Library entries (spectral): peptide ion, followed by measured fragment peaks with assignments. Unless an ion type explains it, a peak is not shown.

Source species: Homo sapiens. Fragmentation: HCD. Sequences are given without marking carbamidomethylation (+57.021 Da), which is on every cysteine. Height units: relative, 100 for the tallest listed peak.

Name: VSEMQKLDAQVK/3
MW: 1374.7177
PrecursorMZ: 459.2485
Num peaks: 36
101.071 12 immonium Q
102.055 10 immonium E
104.053 12 immonium M
129.102 48 y1-H2O
130.086 19 y1-NH3
147.113 38 y1
159.113 25 a2
187.107 14 b2
246.181 26 y2
298.139 6 b3-H2O
315.130 2 internal DAQ
348.123 5 internal SEM
357.214 7 y3-NH3
401.246 5 y7++
445.278 22 y4
456.269 10 y8-H2O++
456.763 14 y8-NH3++
465.277 2 y8++
476.184 3 internal SEMQ
485.271 3 internal QKLD
522.281 2 y9-NH3++
530.795 26 y9++
560.305 20 y5
586.309 19 y10-H2O++
595.318 19 y10++
629.824 6 y11-H2O++
630.321 10 y11-NH3++
638.832 100 y11++
655.377 5 y6-H2O
673.388 36 y6
801.481 34 y7
912.514 6 y8-NH3
929.542 11 y8
1060.581 8 y9
1130.545 2 b10
1131.549 3 b10 isotope
Confidence: secure

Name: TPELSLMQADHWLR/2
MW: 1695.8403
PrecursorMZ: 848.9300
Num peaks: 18
171.113 44 a2
175.120 14 y1
181.097 13 b2-H2O
199.108 62 b2
288.203 10 y2
340.186 28 internal PEL
474.285 17 y3
585.297 12 y9++
611.343 100 y4
685.353 14 y11++
726.373 33 y5
797.405 36 y6
798.404 85 y13++
925.462 13 y7
926.466 14 y7 isotope
1056.514 66 y8
1169.591 31 y9
1256.614 39 y10
Confidence: secure

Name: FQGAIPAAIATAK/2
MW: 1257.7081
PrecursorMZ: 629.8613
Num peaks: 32
101.072 6 immonium Q
120.081 100 immonium F
129.102 16 y1-H2O
130.086 6 y1-NH3
147.113 13 y1
201.124 5 y2-NH3
218.150 4 y2
240.134 23 internal PAA
242.150 6 internal GAI
257.125 8 internal QGA
259.110 11 b2-NH3
276.134 25 b2
282.182 4 internal AIP
301.188 6 y3-H2O
319.198 8 y3
333.156 21 b3
339.204 3 internal GAIP
353.219 12 internal AIPA
371.727 4 y8++
372.226 5 y4-H2O
376.199 6 a4
387.165 2 b4-NH3
390.234 14 y4
404.195 9 b4
424.256 12 internal PAAIA
503.320 4 y5
525.303 5 internal PAAIAT
574.357 6 y6
724.434 5 y8-H2O
742.445 41 y8
855.526 5 y9
983.591 13 y11
Confidence: secure

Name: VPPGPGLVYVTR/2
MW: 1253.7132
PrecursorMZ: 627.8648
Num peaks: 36
127.087 6 internal PG-CO
136.076 6 immonium Y
143.118 1 internal GL-CO
155.081 14 internal PG
158.093 2 y1-NH3
167.118 2 internal PP-CO
169.133 48 a2
171.113 3 internal GL
173.128 1 internal VT-CO
175.119 13 y1
195.114 4 internal PP
197.129 25 b2
201.123 2 internal VT
212.103 4 internal GPG
252.136 7 internal PPG
259.142 2 y2-NH3
268.166 5 internal PGL
276.168 2 y2
309.157 2 internal PGPG
325.189 4 internal GPGL
351.201 4 b4
367.233 4 internal PGLV
375.235 2 y3
422.240 7 internal PGPGL
443.764 2 y8-H2O++
452.766 16 y8++
472.272 2 y9-H2O++
529.802 26 y10++
538.299 16 y4
578.329 84 y11++
637.369 17 y5
750.450 4 y6
807.473 10 y7
904.525 22 y8
961.549 32 y9
1058.599 100 y10
Confidence: secure